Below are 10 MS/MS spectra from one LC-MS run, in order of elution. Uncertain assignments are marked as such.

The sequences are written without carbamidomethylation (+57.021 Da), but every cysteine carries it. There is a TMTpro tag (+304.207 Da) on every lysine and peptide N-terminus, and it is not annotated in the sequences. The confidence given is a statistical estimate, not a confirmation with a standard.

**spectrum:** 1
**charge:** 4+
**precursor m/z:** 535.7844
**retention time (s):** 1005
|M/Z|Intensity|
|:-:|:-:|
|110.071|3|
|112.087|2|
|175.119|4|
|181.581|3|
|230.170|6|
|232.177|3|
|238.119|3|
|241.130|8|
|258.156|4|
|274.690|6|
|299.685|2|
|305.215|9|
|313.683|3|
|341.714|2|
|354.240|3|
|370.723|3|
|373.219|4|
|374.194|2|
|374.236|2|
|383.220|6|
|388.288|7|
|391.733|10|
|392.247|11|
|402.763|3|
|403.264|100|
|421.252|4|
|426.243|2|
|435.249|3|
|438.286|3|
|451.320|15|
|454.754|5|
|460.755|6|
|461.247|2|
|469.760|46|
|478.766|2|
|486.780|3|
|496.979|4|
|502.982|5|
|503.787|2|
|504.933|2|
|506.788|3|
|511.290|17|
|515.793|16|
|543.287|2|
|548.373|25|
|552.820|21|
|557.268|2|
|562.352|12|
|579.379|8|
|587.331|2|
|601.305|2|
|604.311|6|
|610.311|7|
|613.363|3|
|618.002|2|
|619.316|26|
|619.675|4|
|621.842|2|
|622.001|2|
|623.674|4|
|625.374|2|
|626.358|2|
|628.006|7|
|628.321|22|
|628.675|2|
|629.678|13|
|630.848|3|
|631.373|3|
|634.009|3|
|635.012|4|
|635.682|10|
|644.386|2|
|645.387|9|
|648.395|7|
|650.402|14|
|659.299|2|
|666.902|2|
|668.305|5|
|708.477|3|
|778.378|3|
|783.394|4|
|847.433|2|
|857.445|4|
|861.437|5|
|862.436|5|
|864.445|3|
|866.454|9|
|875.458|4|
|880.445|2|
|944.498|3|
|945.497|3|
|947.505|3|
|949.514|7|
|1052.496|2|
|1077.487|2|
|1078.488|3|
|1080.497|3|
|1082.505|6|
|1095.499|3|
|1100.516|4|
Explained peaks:
110.071 → immonium H
112.087 → immonium R-NH3
258.156 → int(TR)
274.690 → y2 2+
305.215 → cleaved tag
313.683 → b3 2+
383.220 → b4-NH3 2+
391.733 → b4 2+
392.247 → b1
403.264 → y4 2+
426.243 → b5-H2O 2+
435.249 → b5 2+
451.320 → y1
469.760 → b6-H3PO4 2+
511.290 → p-H3PO4 4+
548.373 → y2
552.820 → y7 2+
557.268 → int(PSDTR)
587.331 → y8-H3PO4 2+
619.316 → b9-H3PO4 2+
626.358 → b3
630.848 → y9-H3PO4 2+
659.299 → b9-H2O 2+
668.305 → b9 2+
Call: SPHRSS(+79.97)PSDTRPK, high, 98%
Calculated mass: 2139.1083 Da | Precursor error: +0.1 ppm

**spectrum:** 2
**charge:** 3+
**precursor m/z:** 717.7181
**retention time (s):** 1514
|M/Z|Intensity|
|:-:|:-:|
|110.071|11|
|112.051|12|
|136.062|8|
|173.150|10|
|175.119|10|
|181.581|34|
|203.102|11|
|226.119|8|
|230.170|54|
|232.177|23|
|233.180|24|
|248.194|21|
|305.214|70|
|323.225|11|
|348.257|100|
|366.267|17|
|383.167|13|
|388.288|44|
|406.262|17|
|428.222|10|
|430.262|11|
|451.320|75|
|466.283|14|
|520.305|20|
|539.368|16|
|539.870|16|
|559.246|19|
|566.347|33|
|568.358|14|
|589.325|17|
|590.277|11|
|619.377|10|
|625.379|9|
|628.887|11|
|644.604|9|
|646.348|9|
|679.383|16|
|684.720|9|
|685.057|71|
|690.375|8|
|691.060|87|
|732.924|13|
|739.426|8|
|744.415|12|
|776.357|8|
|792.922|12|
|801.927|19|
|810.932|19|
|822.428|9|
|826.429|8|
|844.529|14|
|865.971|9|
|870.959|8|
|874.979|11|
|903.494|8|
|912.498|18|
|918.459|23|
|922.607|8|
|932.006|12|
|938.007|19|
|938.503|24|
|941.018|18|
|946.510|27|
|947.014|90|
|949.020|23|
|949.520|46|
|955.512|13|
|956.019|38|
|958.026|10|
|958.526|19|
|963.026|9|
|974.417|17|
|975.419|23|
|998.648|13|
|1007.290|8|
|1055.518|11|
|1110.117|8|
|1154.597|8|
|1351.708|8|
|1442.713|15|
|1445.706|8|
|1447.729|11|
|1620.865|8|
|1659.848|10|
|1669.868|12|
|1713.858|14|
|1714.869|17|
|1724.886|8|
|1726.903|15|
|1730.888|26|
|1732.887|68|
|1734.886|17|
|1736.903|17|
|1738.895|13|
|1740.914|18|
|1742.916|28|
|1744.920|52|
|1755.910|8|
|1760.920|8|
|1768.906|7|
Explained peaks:
110.071 → immonium H
305.214 → cleaved tag
406.262 → b1
451.320 → y1
520.305 → b2
566.347 → y2
568.358 → y4 2+
589.325 → b3-H3PO4
625.379 → y5 2+
685.057 → p-H3PO4 3+
690.375 → b4-H3PO4
732.924 → y7 2+
744.415 → b8-H3PO4 2+
801.927 → b9-H3PO4 2+
918.459 → b6-H3PO4
998.648 → y3
1055.518 → b7-H3PO4
Call: TNS(+79.97)TNNHKDK, high, 98%
Calculated mass: 2150.1303 Da | Precursor error: +1.0 ppm

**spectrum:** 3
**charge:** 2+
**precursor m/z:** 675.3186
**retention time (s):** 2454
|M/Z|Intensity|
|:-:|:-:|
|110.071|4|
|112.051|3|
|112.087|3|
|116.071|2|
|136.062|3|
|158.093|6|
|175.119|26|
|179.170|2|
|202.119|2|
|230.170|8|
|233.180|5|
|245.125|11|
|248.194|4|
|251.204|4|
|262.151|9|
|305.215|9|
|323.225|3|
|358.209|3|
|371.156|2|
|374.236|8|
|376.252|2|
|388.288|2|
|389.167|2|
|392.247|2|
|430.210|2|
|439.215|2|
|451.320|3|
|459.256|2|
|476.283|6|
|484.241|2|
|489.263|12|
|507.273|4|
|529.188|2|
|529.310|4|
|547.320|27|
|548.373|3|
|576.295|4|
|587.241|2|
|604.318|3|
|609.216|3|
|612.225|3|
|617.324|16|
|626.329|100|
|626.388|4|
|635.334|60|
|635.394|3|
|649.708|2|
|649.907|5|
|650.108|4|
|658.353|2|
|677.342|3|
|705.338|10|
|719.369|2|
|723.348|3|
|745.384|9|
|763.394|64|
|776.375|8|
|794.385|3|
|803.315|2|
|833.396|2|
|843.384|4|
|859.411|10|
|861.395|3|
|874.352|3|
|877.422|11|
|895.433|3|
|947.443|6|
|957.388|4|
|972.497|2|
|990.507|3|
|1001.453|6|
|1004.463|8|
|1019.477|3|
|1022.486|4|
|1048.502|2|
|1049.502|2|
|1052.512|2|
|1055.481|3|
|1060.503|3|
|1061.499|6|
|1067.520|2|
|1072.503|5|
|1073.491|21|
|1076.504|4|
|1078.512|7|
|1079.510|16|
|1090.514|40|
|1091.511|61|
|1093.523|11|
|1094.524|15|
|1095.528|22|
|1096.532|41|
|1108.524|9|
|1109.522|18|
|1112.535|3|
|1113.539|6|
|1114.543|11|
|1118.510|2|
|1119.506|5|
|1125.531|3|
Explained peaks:
112.087 → immonium R-NH3
158.093 → y1-NH3
175.119 → y1
245.125 → y2-NH3
262.151 → y2
305.215 → cleaved tag
358.209 → y3-NH3
389.167 → int(SEAT)
459.256 → y4-NH3
476.283 → y4
489.263 → b2-H3PO4
529.310 → y5-H2O
547.320 → y5
576.295 → b3-H3PO4
587.241 → b2
626.329 → p-H3PO4 2+
658.353 → y6-H2O
705.338 → b4-H3PO4
745.384 → y7-H2O
763.394 → y7
776.375 → b5-H3PO4
803.315 → b4
861.395 → y8-NH3
874.352 → b5
877.422 → b6-H3PO4
957.388 → b6-H2O
990.507 → b7-H3PO4
Call: S(+79.97)DSEATISR, fairly high, 95%
Calculated mass: 1348.6196 Da | Precursor error: +2.2 ppm

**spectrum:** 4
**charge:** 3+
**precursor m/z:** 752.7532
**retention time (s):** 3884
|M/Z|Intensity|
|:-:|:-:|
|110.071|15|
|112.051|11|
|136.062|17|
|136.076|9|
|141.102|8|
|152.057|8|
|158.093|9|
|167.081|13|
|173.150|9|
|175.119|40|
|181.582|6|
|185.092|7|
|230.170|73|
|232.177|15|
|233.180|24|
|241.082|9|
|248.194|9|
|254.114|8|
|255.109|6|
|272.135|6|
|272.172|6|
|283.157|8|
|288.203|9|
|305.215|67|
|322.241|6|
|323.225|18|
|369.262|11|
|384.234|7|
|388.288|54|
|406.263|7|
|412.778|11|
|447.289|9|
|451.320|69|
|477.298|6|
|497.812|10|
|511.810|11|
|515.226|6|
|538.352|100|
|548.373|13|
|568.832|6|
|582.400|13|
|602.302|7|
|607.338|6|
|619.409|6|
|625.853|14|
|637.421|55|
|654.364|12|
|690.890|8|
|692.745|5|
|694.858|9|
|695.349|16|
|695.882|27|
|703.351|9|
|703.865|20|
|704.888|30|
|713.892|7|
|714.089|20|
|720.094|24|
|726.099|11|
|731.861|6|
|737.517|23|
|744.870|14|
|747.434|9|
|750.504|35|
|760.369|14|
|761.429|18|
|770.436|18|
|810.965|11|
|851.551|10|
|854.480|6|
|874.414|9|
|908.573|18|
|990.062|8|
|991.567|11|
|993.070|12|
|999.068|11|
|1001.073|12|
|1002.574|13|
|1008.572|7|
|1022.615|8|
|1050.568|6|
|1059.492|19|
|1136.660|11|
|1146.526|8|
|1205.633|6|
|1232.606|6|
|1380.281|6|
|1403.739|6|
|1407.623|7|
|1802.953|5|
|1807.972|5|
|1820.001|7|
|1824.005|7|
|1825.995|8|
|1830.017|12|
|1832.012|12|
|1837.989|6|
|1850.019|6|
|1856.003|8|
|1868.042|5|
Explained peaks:
305.215 → cleaved tag
369.262 → b1 2+
412.778 → b2 2+
447.289 → b3-H3PO4 2+
451.320 → y1
511.810 → y7 2+
538.352 → y2
568.832 → y8 2+
619.409 → y3-H2O
625.853 → b6-H3PO4 2+
637.421 → y3
654.364 → b7-H3PO4 2+
703.351 → b7 2+
704.888 → b8-H3PO4 2+
720.094 → p-H3PO4 3+
737.517 → b1
744.870 → b8-H2O 2+
750.504 → y4
760.369 → y11 2+
761.429 → b9-H3PO4 2+
810.965 → b10-H3PO4 2+
851.551 → y5
854.480 → b11-H3PO4 2+
908.573 → y6
1022.615 → y7
1136.660 → y8
Call: KSS(+79.97)ENNGTLVSK, fairly high, 95%
Calculated mass: 2255.2344 Da | Precursor error: +1.5 ppm

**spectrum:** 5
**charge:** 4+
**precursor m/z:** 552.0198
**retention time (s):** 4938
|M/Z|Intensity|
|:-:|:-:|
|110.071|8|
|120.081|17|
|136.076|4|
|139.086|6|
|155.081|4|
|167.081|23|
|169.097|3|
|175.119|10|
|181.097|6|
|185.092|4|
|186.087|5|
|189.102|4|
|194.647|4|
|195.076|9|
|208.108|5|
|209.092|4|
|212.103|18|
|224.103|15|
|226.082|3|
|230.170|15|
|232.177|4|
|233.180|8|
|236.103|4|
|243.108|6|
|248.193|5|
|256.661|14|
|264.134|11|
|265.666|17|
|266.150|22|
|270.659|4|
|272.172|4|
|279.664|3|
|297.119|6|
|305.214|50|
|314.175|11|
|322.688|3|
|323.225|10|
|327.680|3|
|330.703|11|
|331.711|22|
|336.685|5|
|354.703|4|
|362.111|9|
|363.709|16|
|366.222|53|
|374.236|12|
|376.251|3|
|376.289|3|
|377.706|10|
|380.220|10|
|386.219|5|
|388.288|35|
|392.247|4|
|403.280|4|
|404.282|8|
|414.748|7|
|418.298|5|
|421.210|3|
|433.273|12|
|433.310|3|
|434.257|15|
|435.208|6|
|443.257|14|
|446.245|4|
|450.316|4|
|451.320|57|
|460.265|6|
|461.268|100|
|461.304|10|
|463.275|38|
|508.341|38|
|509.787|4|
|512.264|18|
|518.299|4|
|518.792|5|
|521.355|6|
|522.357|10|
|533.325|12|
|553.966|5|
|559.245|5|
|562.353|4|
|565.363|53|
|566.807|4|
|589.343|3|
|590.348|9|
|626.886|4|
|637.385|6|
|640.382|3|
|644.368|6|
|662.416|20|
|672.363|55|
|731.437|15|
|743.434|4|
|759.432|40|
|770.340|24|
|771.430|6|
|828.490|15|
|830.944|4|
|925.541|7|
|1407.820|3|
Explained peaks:
155.081 → int(PG)
186.087 → int(AN)
212.103 → int(PN)
243.108 → int(NQ)
305.214 → cleaved tag
331.711 → y4 2+
362.111 → int(PPS(+79.97))
366.222 → y5-H3PO4 2+
392.247 → b1
414.748 → y6-H3PO4 2+
433.310 → y1-H2O
451.320 → y1
461.268 → b2-H3PO4
463.275 → y7-H3PO4 2+
508.341 → y2
512.264 → y7 2+
559.245 → b2
565.363 → y3
662.416 → y4
672.363 → b4-H3PO4
731.437 → y5-H3PO4
770.340 → b4
771.430 → b5-H3PO4
828.490 → y6-H3PO4
925.541 → y7-H3PO4
Call: SS(+79.97)PNVANQPPS(+79.97)PGGK, high, 98%
Calculated mass: 2204.0525 Da | Precursor error: -1.1 ppm

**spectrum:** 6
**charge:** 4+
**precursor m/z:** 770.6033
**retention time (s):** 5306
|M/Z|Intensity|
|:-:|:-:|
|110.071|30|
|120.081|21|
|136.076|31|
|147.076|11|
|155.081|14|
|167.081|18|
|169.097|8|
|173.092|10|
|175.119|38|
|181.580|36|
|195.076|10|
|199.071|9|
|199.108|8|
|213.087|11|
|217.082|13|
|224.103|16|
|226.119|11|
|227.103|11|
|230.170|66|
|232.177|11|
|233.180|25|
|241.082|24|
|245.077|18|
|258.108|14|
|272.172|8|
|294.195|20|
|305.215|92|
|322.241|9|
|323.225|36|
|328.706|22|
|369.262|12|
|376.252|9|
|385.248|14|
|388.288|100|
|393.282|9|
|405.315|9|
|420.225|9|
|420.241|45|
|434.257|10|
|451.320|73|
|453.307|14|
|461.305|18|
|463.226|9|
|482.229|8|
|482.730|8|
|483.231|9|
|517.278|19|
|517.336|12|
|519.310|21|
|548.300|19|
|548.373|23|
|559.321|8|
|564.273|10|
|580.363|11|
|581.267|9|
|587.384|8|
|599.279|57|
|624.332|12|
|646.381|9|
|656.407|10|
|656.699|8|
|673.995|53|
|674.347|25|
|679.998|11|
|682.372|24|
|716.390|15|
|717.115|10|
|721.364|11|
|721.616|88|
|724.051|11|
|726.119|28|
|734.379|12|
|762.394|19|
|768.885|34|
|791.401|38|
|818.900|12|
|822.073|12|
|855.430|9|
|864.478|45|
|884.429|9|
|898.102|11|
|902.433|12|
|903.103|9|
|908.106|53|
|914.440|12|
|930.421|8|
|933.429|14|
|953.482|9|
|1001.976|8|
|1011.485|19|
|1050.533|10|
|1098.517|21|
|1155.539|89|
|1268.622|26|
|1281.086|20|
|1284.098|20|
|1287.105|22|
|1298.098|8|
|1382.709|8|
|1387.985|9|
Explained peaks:
136.076 → immonium Y
175.119 → y1
305.215 → cleaved tag
420.241 → b1
519.310 → b2
559.321 → b7-H3PO4 2+
581.267 → y5-H2O
599.279 → y5
624.332 → y8 2+
674.347 → b9-H3PO4 2+
682.372 → b3
768.885 → y11-H3PO4 2+
864.478 → b5-H3PO4
Call: DVYLS(+79.97)PRDDGYS(+79.97)TKDSYSSR, fairly high, 85%; alternatively another sequence or form, very low, 15%
Calculated mass: 3078.3870 Da | Precursor error: -0.9 ppm

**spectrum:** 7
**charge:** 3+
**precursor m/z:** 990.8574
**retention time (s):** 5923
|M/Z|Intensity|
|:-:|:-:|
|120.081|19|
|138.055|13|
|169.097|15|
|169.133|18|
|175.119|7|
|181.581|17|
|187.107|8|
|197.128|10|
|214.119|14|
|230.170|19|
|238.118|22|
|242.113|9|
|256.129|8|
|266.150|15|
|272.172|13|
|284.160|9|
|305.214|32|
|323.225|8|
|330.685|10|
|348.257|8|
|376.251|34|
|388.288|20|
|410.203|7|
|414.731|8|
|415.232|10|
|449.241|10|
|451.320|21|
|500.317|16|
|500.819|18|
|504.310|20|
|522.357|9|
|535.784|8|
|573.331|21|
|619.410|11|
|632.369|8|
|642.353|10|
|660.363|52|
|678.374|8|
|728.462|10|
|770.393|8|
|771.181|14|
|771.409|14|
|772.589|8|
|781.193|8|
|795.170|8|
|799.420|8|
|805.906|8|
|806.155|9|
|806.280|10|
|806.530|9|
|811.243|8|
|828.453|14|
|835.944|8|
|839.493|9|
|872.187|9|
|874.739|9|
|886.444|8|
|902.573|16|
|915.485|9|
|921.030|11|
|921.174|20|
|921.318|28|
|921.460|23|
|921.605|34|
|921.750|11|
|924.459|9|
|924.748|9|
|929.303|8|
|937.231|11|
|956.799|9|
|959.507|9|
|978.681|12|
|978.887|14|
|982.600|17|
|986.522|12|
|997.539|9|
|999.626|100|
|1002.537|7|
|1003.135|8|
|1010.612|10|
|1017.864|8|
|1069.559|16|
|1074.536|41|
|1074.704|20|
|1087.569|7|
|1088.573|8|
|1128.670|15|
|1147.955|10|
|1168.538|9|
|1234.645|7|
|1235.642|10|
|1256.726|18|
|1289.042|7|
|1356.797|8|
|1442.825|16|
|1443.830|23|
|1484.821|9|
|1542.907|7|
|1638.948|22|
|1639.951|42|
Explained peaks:
120.081 → immonium F
175.119 → y1
238.118 → int(PAS-H2O)
256.129 → int(PAS)
266.150 → int(PVS-H2O)
272.172 → y2
284.160 → int(PVS)
305.214 → cleaved tag
348.257 → a1
376.251 → b1
500.317 → y6 2+
500.819 → y6 2+ isotope
504.310 → b2
573.331 → b3-H2O
660.363 → b4-H3PO4
728.462 → int(PPTK)
828.453 → b6-H3PO4
902.573 → y5
915.485 → b7-H3PO4
982.600 → y6-NH3
986.522 → b8-H3PO4
999.626 → y6
1087.569 → b9-H3PO4
1088.573 → b9-H3PO4 isotope
1128.670 → y7
1234.645 → b10-H3PO4
1235.642 → b10-H3PO4 isotope
1256.726 → y8
1442.825 → y10
1443.830 → y10 isotope
1638.948 → y12
1639.951 → y12 isotope
Call: AQSS(+79.97)PASATFPVSVQEPPTKPR, low, 50%; alternatively AQS(+79.97)SPASATFPVSVQEPPTKPR, low, 45%
Same sequence; the site is what is uncertain.

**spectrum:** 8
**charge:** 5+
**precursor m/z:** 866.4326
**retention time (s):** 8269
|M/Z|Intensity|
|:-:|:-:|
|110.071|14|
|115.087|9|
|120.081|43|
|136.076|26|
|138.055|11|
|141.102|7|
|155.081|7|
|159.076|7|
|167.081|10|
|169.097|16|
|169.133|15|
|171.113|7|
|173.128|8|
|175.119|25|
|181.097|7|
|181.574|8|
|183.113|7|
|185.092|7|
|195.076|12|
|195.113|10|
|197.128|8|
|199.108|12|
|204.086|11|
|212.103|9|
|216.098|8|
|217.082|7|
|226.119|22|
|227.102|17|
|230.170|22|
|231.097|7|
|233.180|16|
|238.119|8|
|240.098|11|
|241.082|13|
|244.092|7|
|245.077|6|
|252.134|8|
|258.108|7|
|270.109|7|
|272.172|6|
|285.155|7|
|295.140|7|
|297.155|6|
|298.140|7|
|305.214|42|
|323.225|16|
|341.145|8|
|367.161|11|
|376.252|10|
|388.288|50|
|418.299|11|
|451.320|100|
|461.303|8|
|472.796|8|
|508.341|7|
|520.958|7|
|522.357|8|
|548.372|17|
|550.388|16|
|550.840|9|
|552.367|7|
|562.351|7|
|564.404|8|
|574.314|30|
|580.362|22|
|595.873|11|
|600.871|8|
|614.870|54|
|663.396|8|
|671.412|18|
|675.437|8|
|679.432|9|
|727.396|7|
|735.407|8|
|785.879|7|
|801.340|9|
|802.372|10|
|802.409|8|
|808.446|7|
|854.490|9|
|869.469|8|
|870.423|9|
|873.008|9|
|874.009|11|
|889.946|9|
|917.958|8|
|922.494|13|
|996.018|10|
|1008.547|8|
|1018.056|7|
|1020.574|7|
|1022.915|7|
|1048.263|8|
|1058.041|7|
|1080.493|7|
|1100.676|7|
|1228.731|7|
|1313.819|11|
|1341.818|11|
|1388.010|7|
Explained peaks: -
Call: unknown

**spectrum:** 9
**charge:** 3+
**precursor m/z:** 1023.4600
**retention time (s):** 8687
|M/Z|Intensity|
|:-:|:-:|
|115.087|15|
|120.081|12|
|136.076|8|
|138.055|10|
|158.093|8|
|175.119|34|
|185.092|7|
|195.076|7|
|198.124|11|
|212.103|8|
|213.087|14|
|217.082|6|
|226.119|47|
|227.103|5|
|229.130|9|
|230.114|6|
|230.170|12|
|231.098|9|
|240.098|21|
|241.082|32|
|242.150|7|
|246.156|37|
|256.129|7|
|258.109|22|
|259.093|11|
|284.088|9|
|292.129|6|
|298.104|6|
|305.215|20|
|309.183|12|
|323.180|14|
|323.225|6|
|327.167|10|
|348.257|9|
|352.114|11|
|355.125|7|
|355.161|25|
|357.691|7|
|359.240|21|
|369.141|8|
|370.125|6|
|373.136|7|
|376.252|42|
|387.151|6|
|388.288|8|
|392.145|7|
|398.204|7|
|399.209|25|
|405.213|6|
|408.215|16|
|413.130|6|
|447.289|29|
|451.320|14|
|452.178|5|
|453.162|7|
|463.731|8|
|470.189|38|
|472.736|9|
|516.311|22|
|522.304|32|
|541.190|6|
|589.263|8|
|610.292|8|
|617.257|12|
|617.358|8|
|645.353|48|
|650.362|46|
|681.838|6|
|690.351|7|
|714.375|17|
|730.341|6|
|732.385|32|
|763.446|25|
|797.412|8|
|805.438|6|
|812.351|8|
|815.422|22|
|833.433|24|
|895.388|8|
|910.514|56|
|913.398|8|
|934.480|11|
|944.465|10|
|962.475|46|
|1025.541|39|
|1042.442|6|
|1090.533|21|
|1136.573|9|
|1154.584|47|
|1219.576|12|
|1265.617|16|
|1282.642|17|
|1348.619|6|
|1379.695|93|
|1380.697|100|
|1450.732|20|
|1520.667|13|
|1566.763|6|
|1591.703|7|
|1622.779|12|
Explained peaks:
120.081 → immonium F
136.076 → immonium Y
158.093 → y1-NH3
175.119 → y1
198.124 → int(PQ-CO)
213.087 → int(TE-H2O)
217.082 → int(ES)
226.119 → int(PQ)
229.130 → y2-NH3
230.114 → int(EQ-CO)
231.098 → int(TE)
240.098 → int(EQ-H2O)
241.082 → int(EE-H2O)
242.150 → int(IQ)
246.156 → y2
258.109 → int(EQ)
259.093 → int(EE)
292.129 → int(QY)
305.215 → cleaved tag
348.257 → a1
355.125 → int(QED-H2O)
355.161 → int(PQE)
359.240 → y3
369.141 → int(EQE-H2O)
373.136 → int(QED)
376.252 → b1
387.151 → int(EQE)
392.145 → int(EDF)
405.213 → int(IQY)
447.289 → b2
470.189 → int(PQED)
516.311 → b3-H3PO4
522.304 → y4
617.257 → int(PQEDF)
645.353 → b4-H3PO4
650.362 → y5
681.838 → y11-NH3 2+
690.351 → y11 2+
730.341 → int(PQEDFI)
732.385 → b5-H3PO4
763.446 → y6
812.351 → b5-H2O
833.433 → b6-H3PO4
910.514 → y7
913.398 → b6-H2O
962.475 → b7-H3PO4
1025.541 → y8
1042.442 → b7-H2O
1090.533 → b8-H3PO4
1136.573 → y9-H2O
1154.584 → y9
1219.576 → b9-H3PO4
1265.617 → y10-NH3
1282.642 → y10
1348.619 → b10-H3PO4
1379.695 → y11
1380.697 → y11 isotope
1450.732 → y12
1520.667 → b12-H3PO4
1591.703 → b13-H3PO4
1622.779 → y14
Call: AAS(+79.97)ESTEQEEGDAPQEDFIQYIAR, high, 99%
Calculated mass: 3067.3620 Da | Precursor error: -1.3 ppm

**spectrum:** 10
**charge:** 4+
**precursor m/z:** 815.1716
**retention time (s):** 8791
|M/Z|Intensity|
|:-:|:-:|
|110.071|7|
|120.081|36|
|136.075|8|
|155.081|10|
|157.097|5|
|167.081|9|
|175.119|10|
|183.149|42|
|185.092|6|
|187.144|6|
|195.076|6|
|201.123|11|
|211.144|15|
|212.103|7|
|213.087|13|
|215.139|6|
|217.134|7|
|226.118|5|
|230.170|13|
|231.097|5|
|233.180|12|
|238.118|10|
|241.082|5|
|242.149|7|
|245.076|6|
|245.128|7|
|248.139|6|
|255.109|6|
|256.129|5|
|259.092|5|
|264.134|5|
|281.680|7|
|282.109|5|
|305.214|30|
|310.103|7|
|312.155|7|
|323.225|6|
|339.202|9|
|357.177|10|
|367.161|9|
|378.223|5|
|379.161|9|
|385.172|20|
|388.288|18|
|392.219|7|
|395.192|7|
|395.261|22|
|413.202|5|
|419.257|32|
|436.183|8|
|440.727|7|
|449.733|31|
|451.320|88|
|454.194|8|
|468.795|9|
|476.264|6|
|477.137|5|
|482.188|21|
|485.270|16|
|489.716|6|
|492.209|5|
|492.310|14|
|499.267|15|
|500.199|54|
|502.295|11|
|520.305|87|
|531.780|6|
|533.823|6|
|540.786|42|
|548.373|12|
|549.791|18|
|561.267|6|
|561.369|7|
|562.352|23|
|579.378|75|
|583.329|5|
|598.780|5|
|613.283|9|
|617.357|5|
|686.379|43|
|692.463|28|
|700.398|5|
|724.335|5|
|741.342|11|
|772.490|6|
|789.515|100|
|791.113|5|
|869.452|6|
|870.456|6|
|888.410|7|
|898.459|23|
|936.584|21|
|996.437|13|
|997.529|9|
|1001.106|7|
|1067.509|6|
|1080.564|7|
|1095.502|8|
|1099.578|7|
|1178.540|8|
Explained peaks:
120.081 → immonium F
155.081 → int(PG)
183.149 → int(PI-CO)
185.092 → int(PD-CO)
187.144 → int(TL-CO)
201.123 → int(VT)
211.144 → int(PI)
212.103 → int(NP)
213.087 → int(PD)
215.139 → int(TL)
217.134 → int(FP-CO)
231.097 → int(TE)
238.118 → int(PGT-H2O)
242.149 → int(IQ)
245.076 → int(ED)
245.128 → int(FP)
256.129 → int(PGT)
281.680 → y2-NH3 2+
305.214 → cleaved tag
312.155 → int(PDV)
339.202 → int(PIQ)
357.177 → int(DIQ)
385.172 → int(PGTE)
395.261 → y4 2+
413.202 → int(PDVT)
419.257 → b1
451.320 → y1
468.795 → y5 2+
477.137 → int(PS(+79.97)PD)
492.310 → a2
500.199 → int(PGTED)
502.295 → b2-H2O
520.305 → b2
561.369 → y2-H2O
562.352 → y2-NH3
579.378 → y2
613.283 → int(PGTEDI)
617.357 → b3
686.379 → b4-H3PO4
692.463 → y3
772.490 → y4-NH3
789.515 → y4
898.459 → b6-H3PO4
936.584 → y5
996.437 → b6
997.529 → b7-H3PO4
1067.509 → a7
1095.502 → b7
1178.540 → b8-H2O
Call: NTPS(+79.97)PDVTLGTNPGTEDIQFPIQK, fairly high, 90%
Calculated mass: 3256.6514 Da | Precursor error: +1.8 ppm

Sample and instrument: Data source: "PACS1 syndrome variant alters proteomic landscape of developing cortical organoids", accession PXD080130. Material from Homo sapiens was analysed. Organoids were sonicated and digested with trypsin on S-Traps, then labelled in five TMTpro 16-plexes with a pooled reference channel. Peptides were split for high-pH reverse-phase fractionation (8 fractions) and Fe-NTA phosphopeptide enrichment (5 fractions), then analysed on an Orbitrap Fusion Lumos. Recorded for this sample: material: cortical organoids. Cleavage enzyme: trypsin. Fragmentation by HCD; spectra measured on Orbitrap Fusion Lumos.